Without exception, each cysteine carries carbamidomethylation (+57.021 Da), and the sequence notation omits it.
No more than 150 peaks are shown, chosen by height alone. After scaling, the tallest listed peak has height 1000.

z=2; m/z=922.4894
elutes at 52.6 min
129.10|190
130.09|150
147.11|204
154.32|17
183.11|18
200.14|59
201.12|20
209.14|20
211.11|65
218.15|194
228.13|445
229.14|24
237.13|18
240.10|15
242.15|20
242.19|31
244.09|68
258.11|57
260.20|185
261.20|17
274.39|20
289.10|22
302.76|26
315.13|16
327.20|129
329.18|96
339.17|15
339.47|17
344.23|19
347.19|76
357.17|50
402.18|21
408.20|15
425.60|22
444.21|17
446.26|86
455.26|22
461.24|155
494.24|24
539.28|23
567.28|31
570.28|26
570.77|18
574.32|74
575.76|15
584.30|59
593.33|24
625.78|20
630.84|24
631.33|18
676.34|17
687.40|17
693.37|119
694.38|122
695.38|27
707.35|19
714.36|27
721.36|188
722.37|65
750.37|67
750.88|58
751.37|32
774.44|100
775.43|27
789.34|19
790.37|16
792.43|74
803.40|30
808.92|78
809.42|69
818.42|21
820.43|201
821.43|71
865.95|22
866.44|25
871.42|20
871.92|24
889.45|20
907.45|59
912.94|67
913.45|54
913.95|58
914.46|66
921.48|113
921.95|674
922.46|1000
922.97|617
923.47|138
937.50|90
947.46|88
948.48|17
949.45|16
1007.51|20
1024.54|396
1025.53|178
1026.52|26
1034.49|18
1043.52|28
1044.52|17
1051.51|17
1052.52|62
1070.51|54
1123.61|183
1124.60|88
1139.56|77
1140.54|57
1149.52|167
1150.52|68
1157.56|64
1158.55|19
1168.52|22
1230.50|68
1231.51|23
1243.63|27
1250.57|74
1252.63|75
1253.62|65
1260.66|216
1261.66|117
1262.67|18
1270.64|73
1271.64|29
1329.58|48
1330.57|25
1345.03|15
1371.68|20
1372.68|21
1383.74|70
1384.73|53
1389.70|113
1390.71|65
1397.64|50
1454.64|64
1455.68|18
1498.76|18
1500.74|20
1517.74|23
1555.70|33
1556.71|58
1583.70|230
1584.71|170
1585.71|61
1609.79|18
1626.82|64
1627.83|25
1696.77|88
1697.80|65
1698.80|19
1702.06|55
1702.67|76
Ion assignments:
| m/z | ion |
|---|---|
| 228.13 | b2 |
| 1024.54 | y9 |
| 1260.66 | y11 |
| 147.11 | y1 |
| 820.43 | b7 |
| 218.15 | y2 |
| 129.10 | y1-H2O |
| 721.36 | b6 |
| 1123.61 | y10 |
| 1025.53 | y9 iso1 |
| 461.24 | y4 |
| 130.09 | y1-NH3 |
| 327.20 | b3 |
| 693.37 | a6 |
| 1261.66 | y11 iso1 |
| 1389.70 | y12 |
| 774.44 | y7 |
| 329.18 | y3-H2O |
| 937.50 | y8 |
| 808.92 | y14 2+ |
| 1139.56 | b10-H2O |
| 347.19 | y3 |
| 1252.63 | b11-H2O |
| 574.32 | y5 |
| 792.43 | a7 |
| 1270.64 | b11 |
| 821.43 | b7 iso1 |
| 1383.74 | b12 |
| 809.42 | y14 2+ iso1 |
| 244.09 | int(NE) |
| 750.37 | y13-H2O 2+ |
| 1253.62 | b11-NH3 |
| 1390.71 | y12 iso1 |
| 211.11 | b2-NH3 |
| 722.37 | b6 iso1 |
| 1157.56 | b10 |
| 1626.82 | b14 |
| 1052.52 | b9-H2O |
| 907.45 | b8 |
| 200.14 | a2 |
| 584.30 | b5 |
| 750.88 | y13-H2O 2+ iso1 |
| 258.11 | int(QE) |
| 1140.54 | b10-NH3 |
| 1070.51 | b9 |
| 1384.73 | b12 iso1 |
| 357.17 | int(VQE) |
| 567.28 | b5-NH3 |
| 803.40 | b7-NH3 |
| 1271.64 | b11 iso1 |
| 1243.63 | y11-NH3 |
| 570.28 | b10-H2O 2+ |
| 1627.83 | b14 iso1 |
| 494.24 | int(VQEH) |
| 630.84 | y11 2+ |
| 229.14 | b2 iso1 |
| 1517.74 | y13 |
| 865.95 | y15 2+ |
| 455.26 | b4 |
| 1372.68 | y12-NH3 |
| 209.14 | int(HV-CO) |
| 1500.74 | y13-NH3 |
| 201.12 | y2-NH3 |
| 889.45 | b8-H2O |
| 1371.68 | y12-H2O |
| 1007.51 | y9-NH3 |
| 1609.79 | b14-NH3 |
| 1262.67 | y11 iso2 |
| 237.13 | int(HV) |
| 570.77 | b10-NH3 2+ |
| 444.21 | y4-NH3 |
| 687.40 | y6 |
| 315.13 | int(NEA) |
| 240.10 | int(QE-H2O) |
Peptide: LNVQEHVSYSLLNEAK
Probability: 0.90
Modified residues: none
Molecular formula: C81H130N22O27
Error: +9.0 ppm
Intensity explained: 51%
Bond coverage: 15 of 15
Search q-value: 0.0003
Precursor neutral mass: 1842.964 Da
Termini: one end was not made by the enzyme

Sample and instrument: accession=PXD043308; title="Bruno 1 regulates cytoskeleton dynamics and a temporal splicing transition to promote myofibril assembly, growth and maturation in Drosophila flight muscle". Biological source: Drosophila melanogaster. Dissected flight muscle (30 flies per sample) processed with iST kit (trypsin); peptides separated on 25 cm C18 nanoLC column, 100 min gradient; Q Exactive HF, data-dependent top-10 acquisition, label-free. Experimental condition: material: flight muscle. Enzymatic digestion was performed using trypsin. Recorded with HCD fragmentation (instrument: Q Exactive HF).